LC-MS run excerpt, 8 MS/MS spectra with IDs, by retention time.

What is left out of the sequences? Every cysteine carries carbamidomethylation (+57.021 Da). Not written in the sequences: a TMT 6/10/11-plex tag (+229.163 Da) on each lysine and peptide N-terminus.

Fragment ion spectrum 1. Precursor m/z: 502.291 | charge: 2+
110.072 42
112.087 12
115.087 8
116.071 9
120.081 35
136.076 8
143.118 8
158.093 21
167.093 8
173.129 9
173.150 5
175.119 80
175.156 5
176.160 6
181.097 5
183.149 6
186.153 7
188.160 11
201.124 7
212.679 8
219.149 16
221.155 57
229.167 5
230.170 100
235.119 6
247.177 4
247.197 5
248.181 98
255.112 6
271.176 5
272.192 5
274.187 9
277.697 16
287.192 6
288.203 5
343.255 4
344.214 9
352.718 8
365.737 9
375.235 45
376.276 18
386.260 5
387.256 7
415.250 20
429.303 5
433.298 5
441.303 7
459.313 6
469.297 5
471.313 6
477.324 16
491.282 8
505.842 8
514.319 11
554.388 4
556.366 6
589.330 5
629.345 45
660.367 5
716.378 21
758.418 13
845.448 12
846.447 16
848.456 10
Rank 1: NAVDSLR (confident, 99%)
Organism: Synechococcus elongatus
Neutral mass: 1002.567 Da
Order taken from the database: none
Peak identities: imm R-17 = 112.087, y(1)-17 = 158.093, y(1) = 175.119, whole tag = 230.170, y(2)-17 = 271.176, y(2) = 288.203, b(1) = 344.214, y(3) = 375.235, a(2) = 387.256, b(2) = 415.250, b(3) = 514.319, y(5) = 589.330, b(4) = 629.345, y(6) = 660.367, b(5) = 716.378

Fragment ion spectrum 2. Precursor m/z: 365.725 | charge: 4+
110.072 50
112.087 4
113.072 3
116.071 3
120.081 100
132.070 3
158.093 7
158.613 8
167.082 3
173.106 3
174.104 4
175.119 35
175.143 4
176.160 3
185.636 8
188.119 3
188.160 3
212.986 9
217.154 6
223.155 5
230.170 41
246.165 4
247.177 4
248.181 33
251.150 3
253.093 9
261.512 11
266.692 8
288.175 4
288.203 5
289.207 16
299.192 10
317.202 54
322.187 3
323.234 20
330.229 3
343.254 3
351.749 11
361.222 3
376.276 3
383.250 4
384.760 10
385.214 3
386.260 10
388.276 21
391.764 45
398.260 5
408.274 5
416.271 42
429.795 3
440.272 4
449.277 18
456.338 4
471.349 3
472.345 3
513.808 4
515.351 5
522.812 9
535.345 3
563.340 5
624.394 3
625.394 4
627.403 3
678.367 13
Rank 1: SVFDHLKR (confident, 99%)
Organism: Synechococcus elongatus
Neutral mass: 1458.871 Da
Order taken from the database: none
Peak identities: imm H = 110.072, imm R-17 = 112.087, imm F = 120.081, y(1)-17 = 158.093, y(1) = 175.119, internal-HL-28 = 223.155, whole tag = 230.170, internal-HL = 251.150, internal-DH = 253.093, y(4)^3 = 261.512, y(2)^2 = 266.692, a(1) = 289.207, b(1) = 317.202, y(3)^2 = 323.234, prec-18^4 = 361.222, y(4)-17^2 = 383.250, a(2) = 388.276, y(4)^2 = 391.764, b(2)-18 = 398.260, b(2) = 416.271, y(5)-18^2 = 440.272, y(5)^2 = 449.277, internal-LK = 471.349, y(6)-18^2 = 513.808, y(2)-17 = 515.351, y(6)^2 = 522.812, a(3) = 535.345, b(3) = 563.340, b(4) = 678.367

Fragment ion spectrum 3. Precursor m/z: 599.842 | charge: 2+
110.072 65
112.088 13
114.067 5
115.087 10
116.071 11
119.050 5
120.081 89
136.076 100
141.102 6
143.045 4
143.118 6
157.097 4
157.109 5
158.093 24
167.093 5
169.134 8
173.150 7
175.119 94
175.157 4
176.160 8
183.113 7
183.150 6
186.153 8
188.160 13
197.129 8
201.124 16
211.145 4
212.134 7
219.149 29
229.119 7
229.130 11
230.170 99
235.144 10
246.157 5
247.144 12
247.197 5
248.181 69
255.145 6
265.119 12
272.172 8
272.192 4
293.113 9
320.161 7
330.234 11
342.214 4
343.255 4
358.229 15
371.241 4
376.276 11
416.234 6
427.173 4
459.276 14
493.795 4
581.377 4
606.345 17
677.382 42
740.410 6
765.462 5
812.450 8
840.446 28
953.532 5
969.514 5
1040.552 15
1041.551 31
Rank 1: QTFAYLAR (confident, 99%)
Organism: Synechococcus elongatus
Neutral mass: 1197.669 Da
Order taken from the database: none
Peak identities: imm R-17 = 112.088, imm F = 120.081, imm Y = 136.076, y(1)-18 = 157.109, y(1)-17 = 158.093, y(1) = 175.119, y(2)-17 = 229.130, whole tag = 230.170, y(2) = 246.157, internal-TFA = 320.161, a(1) = 330.234, y(3)-17 = 342.214, b(1) = 358.229, b(2) = 459.276, b(3) = 606.345, b(4) = 677.382, y(6) = 740.410, a(5) = 812.450, b(5) = 840.446, b(6) = 953.532

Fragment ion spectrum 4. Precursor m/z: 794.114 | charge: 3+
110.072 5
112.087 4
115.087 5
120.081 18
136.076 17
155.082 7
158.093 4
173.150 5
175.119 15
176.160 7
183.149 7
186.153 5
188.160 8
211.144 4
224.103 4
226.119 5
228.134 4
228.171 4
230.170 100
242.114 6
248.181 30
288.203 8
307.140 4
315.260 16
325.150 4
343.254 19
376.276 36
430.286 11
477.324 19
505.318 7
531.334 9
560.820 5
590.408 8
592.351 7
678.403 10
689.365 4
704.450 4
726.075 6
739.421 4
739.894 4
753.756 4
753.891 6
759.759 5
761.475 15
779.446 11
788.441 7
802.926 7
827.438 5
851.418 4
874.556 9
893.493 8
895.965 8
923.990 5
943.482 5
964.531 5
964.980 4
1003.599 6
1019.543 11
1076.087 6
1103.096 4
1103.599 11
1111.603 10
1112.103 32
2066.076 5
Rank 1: LSTFTNARQEELGNLTK (confident, 99%)
Neutral mass: 2379.320 Da
Order taken from the database: Q9-E10
Peak identities: imm R-17 = 112.087, imm F = 120.081, internal-NL = 228.134, whole tag = 230.170, a(1) = 315.260, b(1) = 343.254, y(1) = 376.276, b(2) = 430.286, y(2) = 477.324, b(3) = 531.334, b(8)^2 = 560.820, y(3) = 590.408, b(4) = 678.403, b(10)^2 = 689.365, y(4) = 704.450, b(11)^2 = 753.891, y(5) = 761.475, b(5) = 779.446, prec-17^3 = 788.441, y(6) = 874.556, b(6) = 893.493, b(14)^2 = 895.965, b(7) = 964.531, y(7) = 1003.599, y(16)^2 = 1019.543, b(8)-17 = 1103.599

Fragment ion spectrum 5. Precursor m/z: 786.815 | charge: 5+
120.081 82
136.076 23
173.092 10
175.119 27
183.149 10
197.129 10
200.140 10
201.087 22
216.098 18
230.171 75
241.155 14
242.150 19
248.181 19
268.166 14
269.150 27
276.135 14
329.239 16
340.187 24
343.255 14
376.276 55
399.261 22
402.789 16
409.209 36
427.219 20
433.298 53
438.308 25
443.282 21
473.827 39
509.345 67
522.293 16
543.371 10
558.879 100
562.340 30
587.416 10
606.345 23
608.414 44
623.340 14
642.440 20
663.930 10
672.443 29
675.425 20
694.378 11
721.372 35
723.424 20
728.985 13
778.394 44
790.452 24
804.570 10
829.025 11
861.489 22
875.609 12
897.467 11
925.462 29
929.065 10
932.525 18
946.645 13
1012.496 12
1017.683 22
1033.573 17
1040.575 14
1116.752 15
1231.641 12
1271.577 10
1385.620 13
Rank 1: VNYNGFSGSDGGVNTNNFAEAELQVVAAAAKK (fairly confident, 90%)
Organism: Synechococcus elongatus
Neutral mass: 3929.039 Da
Order taken from the database: N4-F18, A19-E20, A21-E22, A30-K31
Peak identities: imm F = 120.081, imm Y = 136.076, internal-AE-28 = 173.092, internal-AE = 201.087, internal-NT = 216.098, whole tag = 230.171, internal-LQ = 242.150, b(1) = 329.239, y(1) = 376.276, y(3)^2 = 402.789, y(4)^2 = 438.308, b(2) = 443.282, y(5)^2 = 473.827, y(6)^2 = 509.345, y(7)^2 = 558.879, b(3) = 606.345, y(8)^2 = 608.414, y(9)-17^2 = 663.930, y(9)^2 = 672.443, y(10)^2 = 728.985, y(3) = 804.570, y(12)^2 = 829.025, y(4) = 875.609, y(14)^2 = 929.065, y(5) = 946.645, y(6) = 1017.683, y(7) = 1116.752

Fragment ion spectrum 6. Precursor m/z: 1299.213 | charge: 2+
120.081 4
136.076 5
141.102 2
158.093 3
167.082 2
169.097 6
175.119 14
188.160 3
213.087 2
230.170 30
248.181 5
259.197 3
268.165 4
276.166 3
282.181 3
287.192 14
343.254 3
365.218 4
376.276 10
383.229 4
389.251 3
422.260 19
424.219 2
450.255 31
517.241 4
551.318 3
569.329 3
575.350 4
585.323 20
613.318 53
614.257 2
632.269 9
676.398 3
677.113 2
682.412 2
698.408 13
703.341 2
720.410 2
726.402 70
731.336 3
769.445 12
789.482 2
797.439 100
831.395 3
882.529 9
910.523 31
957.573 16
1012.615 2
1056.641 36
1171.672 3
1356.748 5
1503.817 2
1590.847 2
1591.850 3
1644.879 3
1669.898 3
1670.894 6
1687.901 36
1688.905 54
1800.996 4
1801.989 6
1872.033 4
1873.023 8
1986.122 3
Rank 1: GYYLAIPSFGQDVPALTSVLTR (confident, 99%)
Neutral mass: 2596.411 Da
Order taken from the database: G10-Q11, P14-A15, S18-V19
Peak identities: imm F = 120.081, imm Y = 136.076, internal-PA-28 = 141.102, y(1)-17 = 158.093, internal-PA = 169.097, y(1) = 175.119, whole tag = 230.170, a(1) = 259.197, internal-VPA = 268.165, y(2) = 276.166, internal-AIP = 282.181, b(1) = 287.192, internal-PALT = 383.229, y(3) = 389.251, a(2) = 422.260, b(2) = 450.255, internal-PSFGQ = 517.241, internal-PALTSV = 569.329, y(5) = 575.350, a(3) = 585.323, b(3) = 613.318, internal-PSFGQD = 632.269, y(6) = 676.398, a(4) = 698.408, b(4) = 726.402, a(5) = 769.445, y(7) = 789.482, b(5) = 797.439, a(6) = 882.529, b(6) = 910.523, y(9) = 957.573, y(10) = 1056.641, y(11) = 1171.672, y(13) = 1356.748, y(14) = 1503.817, y(15) = 1590.847, y(15) iso1 = 1591.850, y(16)-18 = 1669.898, y(16)-18 iso1 = 1670.894, y(16) = 1687.901, y(16) iso1 = 1688.905, y(17) = 1800.996, y(17) iso1 = 1801.989, y(18) = 1872.033, y(18) iso1 = 1873.023

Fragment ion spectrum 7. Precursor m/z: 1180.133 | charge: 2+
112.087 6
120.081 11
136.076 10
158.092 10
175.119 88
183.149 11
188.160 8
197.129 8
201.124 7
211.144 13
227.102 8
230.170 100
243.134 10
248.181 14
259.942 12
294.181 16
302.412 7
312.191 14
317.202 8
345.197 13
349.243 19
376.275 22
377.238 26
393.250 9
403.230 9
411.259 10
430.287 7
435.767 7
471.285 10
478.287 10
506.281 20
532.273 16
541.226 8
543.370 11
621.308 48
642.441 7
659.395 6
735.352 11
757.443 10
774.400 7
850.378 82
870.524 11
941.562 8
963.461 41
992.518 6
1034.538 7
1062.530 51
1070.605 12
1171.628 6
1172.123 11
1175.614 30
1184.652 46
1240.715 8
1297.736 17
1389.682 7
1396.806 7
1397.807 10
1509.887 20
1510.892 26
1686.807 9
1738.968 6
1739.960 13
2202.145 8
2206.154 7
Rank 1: FEDNDLVIPITVIEEIDR (confident, 99%)
Neutral mass: 2358.251 Da
Order taken from the database: P9-V12, I13-E14, I16-D17
Peak identities: imm R-17 = 112.087, imm F = 120.081, y(1)-17 = 158.092, y(1) = 175.119, internal-IP-28 = 183.149, internal-TV = 201.124, internal-IP = 211.144, whole tag = 230.170, internal-IE = 243.134, internal-PIT-18 = 294.181, internal-PIT = 312.191, a(1) = 349.243, b(1) = 377.238, y(3) = 403.230, internal-PITV = 411.259, a(2) = 478.287, b(2) = 506.281, y(4) = 532.273, b(3) = 621.308, b(4) = 735.352, y(6) = 774.400, b(5) = 850.378, b(6) = 963.461, a(7) = 1034.538, b(7) = 1062.530, prec-17^2 = 1171.628, prec-17^2 iso1 = 1172.123, b(8) = 1175.614, y(10) = 1184.652, y(11) = 1297.736, y(12) = 1396.806, y(12) iso1 = 1397.807, y(13) = 1509.887, y(13) iso1 = 1510.892, y(15) = 1738.968

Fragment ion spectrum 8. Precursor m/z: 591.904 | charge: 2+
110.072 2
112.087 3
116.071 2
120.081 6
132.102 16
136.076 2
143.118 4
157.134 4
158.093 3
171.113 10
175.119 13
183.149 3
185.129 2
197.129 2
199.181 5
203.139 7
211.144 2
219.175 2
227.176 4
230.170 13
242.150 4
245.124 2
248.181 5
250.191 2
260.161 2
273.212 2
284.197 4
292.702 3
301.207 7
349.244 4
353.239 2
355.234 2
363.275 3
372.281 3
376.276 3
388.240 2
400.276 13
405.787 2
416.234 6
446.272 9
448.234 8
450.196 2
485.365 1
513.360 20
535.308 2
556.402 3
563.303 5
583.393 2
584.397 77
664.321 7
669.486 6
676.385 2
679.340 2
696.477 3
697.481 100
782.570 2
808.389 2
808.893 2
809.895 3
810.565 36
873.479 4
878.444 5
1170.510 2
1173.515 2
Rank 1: AVLALLLGAI (confident, 99%)
Organism: Synechococcus elongatus
Neutral mass: 1181.793 Da
Order taken from the database: none
Peak identities: y(1) = 132.102, internal-LG-28 = 143.118, internal-LG = 171.113, y(2)-18 = 185.129, internal-LL-28 = 199.181, y(2) = 203.139, internal-LL = 227.176, whole tag = 230.170, y(3)-18 = 242.150, y(3) = 260.161, a(1) = 273.212, internal-VLA = 284.197, b(1) = 301.207, y(4)-18 = 355.234, a(2) = 372.281, b(2) = 400.276, a(3) = 485.365, b(3) = 513.360, a(4) = 556.402, prec-17^2 = 583.393, b(4) = 584.397, a(5) = 669.486, b(5) = 697.481, a(6) = 782.570, b(6) = 810.565

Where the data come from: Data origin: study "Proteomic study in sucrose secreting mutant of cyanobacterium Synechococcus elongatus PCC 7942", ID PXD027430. Material from Synechococcus elongatus PCC 7942 = FACHB-805 was analysed. Proteomic analysis of a Synechococcus elongatus PCC 7942 strain engineered for inducible sucrose secretion, to see how sucrose export changes the proteome. Samples were TMT-labelled and pooled, so the single run holds several conditions mixed together. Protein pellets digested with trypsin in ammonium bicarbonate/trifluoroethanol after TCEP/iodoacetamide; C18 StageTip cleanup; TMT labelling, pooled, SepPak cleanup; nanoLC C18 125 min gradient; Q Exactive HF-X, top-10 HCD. Experimental condition: strain: PCC 7942. Protein cleavage by trypsin.